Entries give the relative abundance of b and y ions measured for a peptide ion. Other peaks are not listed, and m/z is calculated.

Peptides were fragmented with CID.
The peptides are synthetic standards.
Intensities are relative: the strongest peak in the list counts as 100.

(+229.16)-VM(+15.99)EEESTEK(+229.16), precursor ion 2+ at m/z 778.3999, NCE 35
329.2386	50	b1
376.2757	100	y1
693.3980	100	y4
734.3592	100	b4
822.4406	50	y5
863.4018	50	b5
951.4832	100	y6
1180.5240	50	b8
1227.5612	50	y8

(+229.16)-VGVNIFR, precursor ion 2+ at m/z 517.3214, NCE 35
175.1190	33	y1
322.1874	6	y2
329.2386	23	b1
386.2601	13	b2
435.2714	6	y3
485.3285	22	b3
549.3143	9	y4
599.3714	79	b4
648.3828	8	y5
705.4042	73	y6
712.4555	100	b5
859.5239	64	b6

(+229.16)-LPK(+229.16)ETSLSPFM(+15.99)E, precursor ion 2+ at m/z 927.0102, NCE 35
343.2543	10	b1
557.8472	10	b6 2+
614.3893	57	b7 2+
626.2490	57	y5
739.3331	19	y6
755.8867	10	y11 2+
797.5649	10	b3
853.4836	10	b11 2+
1027.6552	10	b5
1114.6873	14	b6
1227.7712	100	b7
1510.7661	29	y11

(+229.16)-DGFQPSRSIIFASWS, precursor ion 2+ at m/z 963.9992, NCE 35
345.1971	18	b1
402.2186	5	b2
509.2694	5	b7 2+
549.2870	10	b3
552.7854	8	b8 2+
577.3036	2	y10 2+
597.2667	10	y5
609.3275	15	b9 2+
625.8300	15	y11 2+
665.8694	32	b10 2+
677.3456	32	b4
689.8593	5	y12 2+
710.3508	8	y6
739.4037	60	b11 2+
763.3936	8	y13 2+
774.9222	80	b12 2+
791.9042	15	y14 2+
818.4382	100	b13 2+
823.4349	5	y7
861.4304	32	b6
910.4669	43	y8
911.4779	40	b14 2+
1017.5315	5	b7
1066.5680	2	y9
1153.6000	5	y10
1217.6476	8	b9
1250.6528	25	y11
1330.7317	20	b10
1378.7114	5	y12
1477.8000	10	b11
1548.8372	10	b12
1582.8013	27	y14
1635.8693	8	b13

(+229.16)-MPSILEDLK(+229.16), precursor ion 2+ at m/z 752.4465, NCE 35
361.2107	35	b1
376.2757	12	y1
458.2635	1	b2
489.3598	65	y2
545.2955	5	b3
572.3448	4	y8 2+
604.3867	15	y3
658.3796	10	b4
733.4293	13	y4
771.4636	6	b5
846.5134	19	y5
900.5062	9	b6
959.5975	4	y6
1015.5331	64	b7
1046.6295	4	y7
1128.6172	6	b8
1143.6823	100	y8

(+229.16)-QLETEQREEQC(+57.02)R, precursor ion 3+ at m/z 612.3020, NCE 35
175.1190	2	y1
335.1496	6	y2
358.2288	15	b1
439.2009	3	y6 2+
463.2082	28	y3
471.3128	16	b2
503.2302	99	y7 2+
557.8063	19	b7 2+
592.2508	23	y4
600.3555	52	b3
618.2753	9	y9 2+
622.3276	11	b8 2+
682.7966	4	y10 2+
686.8489	51	b9 2+
701.4031	18	b4
721.2933	22	y5
739.3386	22	y11 2+
750.8782	34	b10 2+
830.4457	100	b5
958.5043	5	b6

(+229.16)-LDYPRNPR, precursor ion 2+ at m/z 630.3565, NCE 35
272.1717	6	y2
343.2543	6	b1
386.2146	6	y3
401.7196	20	y6 2+
437.7528	7	b5 2+
458.2812	71	b2
459.2330	12	y7 2+
494.7743	9	b6 2+
542.3157	3	y4
543.3007	19	b7 2+
621.3445	100	b3
639.3685	3	y5
802.4318	48	y6
874.4984	7	b5
917.4588	4	y7
988.5413	7	b6
1085.5941	13	b7

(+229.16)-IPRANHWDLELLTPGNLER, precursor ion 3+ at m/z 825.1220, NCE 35
343.2543	10	b1
391.2477	2	b5 2+
459.7772	2	b6 2+
552.8168	8	b7 2+
588.3100	5	y5
596.4081	3	b3
610.3303	100	b8 2+
627.8563	3	y11 2+
666.8724	18	b9 2+
667.4453	10	b4
685.3628	44	y6
731.3936	71	b10 2+
778.4094	5	y13 2+
781.4882	21	b5
786.4105	39	y7
787.9357	50	b11 2+
844.4777	31	b12 2+
895.0015	13	b13 2+
899.4945	26	y8
903.9603	3	y15 2+
918.5471	5	b6
943.5280	2	b14 2+
972.0386	3	b15 2+
1012.5786	18	y9
1017.5294	5	y17 2+
1029.0602	2	b16 2+
1066.0558	21	y18 2+
1085.6022	3	b17 2+
1104.6265	5	b7
1141.6212	13	y10
1150.1234	18	b18 2+
1254.7052	34	y11
1369.7322	3	y12
1555.8115	3	y13

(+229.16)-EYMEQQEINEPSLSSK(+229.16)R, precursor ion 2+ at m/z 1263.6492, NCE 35
359.2128	2	b1
522.2761	8	b2
532.3768	2	y2
619.4089	3	y3
653.3166	10	b3
706.4409	7	y4
782.3592	21	b4
808.9439	1	y12 2+
819.5250	4	y5
872.9732	3	y13 2+
906.5570	3	y6
910.4178	16	b5
937.4945	2	y14 2+
1003.0147	8	y15 2+
1003.6097	100	y7
1038.4763	19	b6
1084.5464	24	y16 2+
1132.6523	12	y8
1167.5189	44	b7
1176.5933	10	b16 2+
1246.6953	25	y9
1280.6030	20	b8
1359.7793	24	y10
1394.6460	19	b9
1488.8219	13	y11
1523.6886	56	b10
1616.8805	7	y12
1620.7413	1	b11
1707.7733	2	b12
1744.9391	8	y13
1820.8574	3	b13
1873.9817	6	y14
1907.8894	1	b14

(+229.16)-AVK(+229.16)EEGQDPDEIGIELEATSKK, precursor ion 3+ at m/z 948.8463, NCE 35
301.2073	2	b1
379.2704	1	b3 2+
400.2757	3	b2
443.7917	4	b4 2+
453.2505	1	y8 2+
463.2875	11	y4
508.3130	8	b5 2+
534.3246	16	y5
536.8238	3	b6 2+
538.3033	1	y10 2+
594.8453	2	y11 2+
600.8531	9	b7 2+
658.3665	100	b8 2+
659.3666	85	y12 2+
663.3672	19	y6
706.8929	6	b9 2+
716.8801	5	y13 2+
757.5336	5	b3
764.4064	46	b10 2+
765.4065	11	y14 2+
776.4512	22	y7
822.9200	4	y15 2+
828.9277	47	b11 2+
885.4697	65	b12 2+
886.5762	55	b4
905.4938	36	y8
913.9805	24	b13 2+
970.5225	20	b14 2+
979.9813	1	y18 2+
1015.6188	11	b5
1018.5779	9	y9
1035.0438	39	b15 2+
1044.5026	3	y19 2+
1072.6403	3	b6
1075.5994	35	y10
1091.5858	21	b16 2+
1156.1071	11	b17 2+
1188.6835	7	y11
1191.6256	12	b18 2+
1200.6989	5	b7
1242.1495	4	b19 2+
1272.6658	2	y21 2+
1285.6655	1	b20 2+
1315.7258	18	b8
1317.7261	14	y12
1432.7529	1	y13
1527.8055	2	b10
1529.8058	31	y14
1656.8481	2	b11

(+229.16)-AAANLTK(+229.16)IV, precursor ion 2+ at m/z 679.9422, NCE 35
301.2073	14	b1
372.2444	16	b2
443.2816	13	b3
458.8051	2	y6 2+
529.8422	2	y8 2+
557.3245	21	b4
564.8607	100	b7 2+
588.4282	12	y3
621.4027	86	b8 2+
670.4086	27	b5
689.4759	16	y4
771.4562	10	b6
802.5599	13	y5
916.6029	20	y6
987.6400	21	y7
1058.6771	23	y8
1128.7141	1	b7